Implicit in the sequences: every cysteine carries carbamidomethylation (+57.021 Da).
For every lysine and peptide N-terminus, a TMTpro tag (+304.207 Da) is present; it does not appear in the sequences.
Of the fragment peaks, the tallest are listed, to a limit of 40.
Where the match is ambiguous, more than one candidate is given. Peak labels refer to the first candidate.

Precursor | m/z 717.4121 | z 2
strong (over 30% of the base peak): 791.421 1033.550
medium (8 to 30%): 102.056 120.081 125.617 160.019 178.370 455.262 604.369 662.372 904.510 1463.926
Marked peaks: 662.372 [b3 +DLE] | 791.421 [b4 +E] | 904.510 [b5 +L] | 1033.550 [b6 +E] | 102.056 [E immonium]
ID: DLEELEVILG - 90%
PTMs: only the fixed ones | Precursor mass error: +7.7 ppm | Bond coverage: 4 of 9 | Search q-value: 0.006 | Species: Mus musculus

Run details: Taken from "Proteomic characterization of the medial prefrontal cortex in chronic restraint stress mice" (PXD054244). Species sampled: Mus musculus. Sample conditions: material: medial prefrontal cortex. The peptides come from proteins digested with trypsin. The instrument was Orbitrap Fusion Lumos.